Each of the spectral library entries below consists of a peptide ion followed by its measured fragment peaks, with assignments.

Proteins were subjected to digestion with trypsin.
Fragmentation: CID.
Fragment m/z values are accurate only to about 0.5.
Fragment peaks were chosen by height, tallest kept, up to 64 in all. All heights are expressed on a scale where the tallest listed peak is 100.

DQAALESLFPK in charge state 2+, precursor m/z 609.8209
* 226.1;5
* 227.1;5
* 244.0;35 [b2]
* 266.9;10
* 281.1;5
* 315.1;17 [b3]
* 355.0;55
* 369.2;6 [b4-NH3]
* 386.1;17 [b4]
* 391.2;47 [y3]
* 481.1;4 [b5-H2O]
* 482.2;4 [b5-NH3]
* 499.2;21 [b5]
* 504.3;8 [y4]
* 512.4;6
* 521.4;4
* 524.4;8
* 532.4;8
* 533.6;5
* 546.3;4
* 547.3;5
* 568.6;4
* 570.6;4
* 577.3;5
* 581.3;4
* 587.5;5
* 588.8;5
* 590.4;5
* 591.4;33 [y5]
* 592.3;16 [y5 iso1]
* 593.0;5
* 595.0;4
* 596.0;4
* 597.6;17
* 598.4;7
* 599.7;10
* 600.6;19 [prec-H2O++]
* 628.3;10 [b6]
* 647.7;6
* 715.4;6 [b7]
* 720.4;49 [y6]
* 721.5;4 [y6 iso1]
* 742.1;12
* 743.1;8
* 761.5;4
* 790.5;5
* 791.6;17
* 792.5;10
* 798.1;5
* 799.3;8
* 800.1;6
* 804.5;4
* 810.4;19 [b8-H2O]
* 814.1;23
* 828.4;28 [b8]
* 833.5;51 [y7]
* 834.4;6 [y7 iso1]
* 876.5;5
* 904.5;39 [y8]
* 905.6;5 [y8 iso1]
* 957.4;12 [b9-H2O]
* 958.5;4
* 975.5;100 [y9]
* 976.6;8 [y9 iso1]
P(correct): 99%

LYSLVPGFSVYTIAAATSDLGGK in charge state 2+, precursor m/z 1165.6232
* 395.1;4
* 413.4;1
* 459.1;2
* 463.1;1
* 531.3;2
* 548.2;5 [a5]
* 549.2;1
* 558.3;9 [b5-H2O]
* 576.2;16 [b5 or y6]
* 577.4;2
* 677.4;5 [y7]
* 748.4;5 [y8]
* 749.5;1 [y8 iso1]
* 819.4;6 [y9]
* 859.3;1
* 877.4;5 [b8]
* 878.2;14 [y18++]
* 890.5;10 [y10]
* 891.5;2 [y10 iso1]
* 927.4;3 [y19++]
* 928.0;1
* 964.3;2
* 983.9;1
* 1003.5;1
* 1027.7;3 [y21++]
* 1045.3;1
* 1063.4;2 [b10]
* 1104.5;2 [y12]
* 1105.4;1 [y12 iso1]
* 1148.0;2
* 1156.8;11 [prec-H2O++]
* 1226.4;2
* 1227.5;1
* 1267.4;4 [y13]
* 1268.5;1 [y13 iso1]
* 1327.4;2
* 1366.6;1
* 1422.5;3 [b13-H2O]
* 1423.6;1 [b13-H2O iso1]
* 1440.6;6 [b13]
* 1441.6;3 [b13 iso1]
* 1453.6;6 [y15]
* 1454.7;3 [y15 iso1]
* 1511.5;4 [b14]
* 1512.6;2 [b14 iso1]
* 1582.7;4
* 1583.6;2
* 1653.7;3 [b16]
* 1654.7;1 [b16 iso1]
* 1736.6;3
* 1737.6;1
* 1754.7;100 [y18]
* 1755.7;58 [y18 iso1]
* 1853.8;3 [y19]
* 1854.8;1 [y19 iso1]
* 1957.2;1
* 1958.5;1
P(correct): 99%

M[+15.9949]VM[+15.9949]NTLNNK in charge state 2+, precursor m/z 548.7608
* 175.2;5
* 219.2;3 [a2]
* 247.2;4 [b2]
* 261.2;4 [y2]
* 271.2;6
* 288.1;2
* 358.2;3 [y3-NH3]
* 375.3;7 [y3]
* 384.3;3
* 385.3;2
* 387.9;3
* 394.3;3 [b3]
* 401.2;2
* 402.2;3
* 419.3;18
* 420.4;6
* 459.2;2
* 461.3;2
* 468.4;2
* 470.3;4
* 471.3;2
* 476.1;5
* 484.6;5
* 485.5;25
* 486.4;3
* 487.3;4
* 488.4;4 [y4]
* 489.4;3
* 494.5;4
* 498.0;2
* 499.8;2
* 500.5;3
* 503.1;2
* 504.1;3
* 505.3;8
* 506.3;2
* 507.7;3
* 508.3;3 [b4]
* 512.2;5
* 513.4;10
* 514.4;5
* 515.2;4
* 516.8;25
* 517.5;9
* 523.0;8
* 525.5;2
* 526.6;2
* 530.3;67
* 531.4;100
* 532.3;14
* 537.3;9
* 538.0;6
* 539.6;70 [prec-H2O++]
* 540.4;52
* 542.9;3
* 609.2;3 [b5]
* 703.2;5 [y6]
* 704.4;4
* 722.2;7 [b6]
* 727.4;3
* 819.2;2
* 850.4;12 [y7]
* 851.3;5 [y7 iso1]
* 950.6;4 [b8]
P(correct): 99%

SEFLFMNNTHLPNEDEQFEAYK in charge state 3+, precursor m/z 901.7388
* 364.2;6
* 477.3;4 [b4]
* 606.4;3
* 624.4;4 [b5]
* 685.6;12 [y11++]
* 737.5;4
* 743.1;8 [y18+++]
* 756.5;3
* 775.6;3
* 785.5;3 [y6]
* 802.7;3
* 810.7;6
* 824.2;5
* 830.2;30 [y20+++]
* 838.8;3
* 852.6;3
* 861.2;8
* 872.7;4
* 873.6;3
* 883.6;3
* 884.6;3
* 887.9;3
* 889.9;3
* 890.7;4
* 892.8;3
* 914.5;3 [y7]
* 918.2;4 [y15++]
* 919.0;3
* 928.7;5
* 929.6;5
* 930.6;3
* 962.4;3
* 966.3;3
* 967.3;6
* 975.2;24 [y16++]
* 976.1;7
* 999.8;4
* 1000.8;4
* 1029.6;4 [y8]
* 1032.1;9
* 1033.2;3
* 1040.8;61 [y17++]
* 1041.6;20
* 1105.3;10 [y18-H2O++ or y18-NH3++]
* 1106.3;9
* 1114.4;100 [y18++]
* 1115.1;31
* 1162.3;7
* 1170.8;26 [y19++]
* 1171.6;8
* 1202.8;4
* 1214.5;6
* 1215.5;5
* 1235.3;3
* 1236.1;4
* 1244.4;27 [y20++]
* 1245.2;5
* 1279.4;4
* 1331.8;3
* 1332.9;3
* 1334.8;3 [b11]
* 1335.7;3 [b11 iso1]
* 1369.7;4 [y11]
* 1370.6;3 [y11 iso1]
P(correct): 99%

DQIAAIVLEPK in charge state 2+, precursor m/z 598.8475
* 226.1;4 [b2-H2O]
* 227.1;4
* 244.1;31 [b2 or y2]
* 298.2;3
* 355.2;38 [y3-H2O]
* 357.2;16 [b3]
* 372.6;2
* 373.2;45 [y3]
* 411.2;3 [b4-NH3]
* 428.2;10 [b4]
* 463.2;2
* 481.4;2
* 482.3;5 [b5-NH3]
* 486.3;15 [y4]
* 499.2;13 [b5]
* 505.2;6
* 506.0;2
* 548.6;3
* 564.2;2
* 576.5;6
* 580.5;6
* 581.4;7
* 584.1;3
* 585.4;26 [y5]
* 586.3;5 [y5 iso1]
* 587.6;3
* 589.2;8
* 589.9;10 [prec-H2O++]
* 612.4;7 [b6]
* 620.4;9
* 621.3;3
* 668.5;2
* 671.6;3
* 691.6;2
* 694.5;3 [b7-NH3]
* 698.5;24 [y6]
* 711.4;19 [b7]
* 712.3;2 [b7 iso1]
* 733.3;8
* 734.5;3
* 759.2;2
* 765.3;3
* 766.2;3
* 769.5;30 [y7]
* 770.6;3 [y7 iso1]
* 774.4;3
* 775.3;2
* 796.3;3
* 805.8;2
* 806.6;6
* 807.6;6
* 822.6;2 [y8-H2O]
* 824.5;100 [b8]
* 825.6;8 [b8 iso1]
* 840.6;62 [y8]
* 841.6;4 [y8 iso1]
* 880.5;9
* 881.6;5
* 935.6;3
* 953.6;67 [y9]
* 954.6;5 [y9 iso1]
* 1009.5;5
* 1010.6;4
* 1096.6;3
P(correct): 99%